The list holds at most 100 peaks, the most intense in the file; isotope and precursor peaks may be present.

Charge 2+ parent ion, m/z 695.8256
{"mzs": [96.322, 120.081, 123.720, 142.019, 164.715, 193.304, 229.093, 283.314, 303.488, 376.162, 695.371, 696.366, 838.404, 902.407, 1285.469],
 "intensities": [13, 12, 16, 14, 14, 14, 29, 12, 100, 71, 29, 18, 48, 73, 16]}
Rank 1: NNFLPSADM(ox)HTK
Confidence: 0.90
Formula: C59H91N17O20S
Calculated monoisotopic mass: 1389.6347 Da
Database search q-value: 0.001
From protein: Probable ubiquitin carboxyl-terminal hydrolase FAF (faf, P55824)
Location: 1252-1263
Protein's organism: Drosophila melanogaster
Precursor neutral mass: 1389.637 Da
Fragment annotation:
mz,ion
902.407,y(8)
229.093,b(2) +NN
376.162,b(3) +F
838.404,y(8)-CH4SO
120.081,imm(F)

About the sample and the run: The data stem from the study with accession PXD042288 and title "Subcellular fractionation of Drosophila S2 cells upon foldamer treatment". The sample comes from Drosophila melanogaster. Sample details: material: cultured cells; medium: Schneider's Drosophila medium; time: 48 h. The digesting enzyme was trypsin. Fragmentation was carried out by HCD, with Q Exactive HF as the instrument.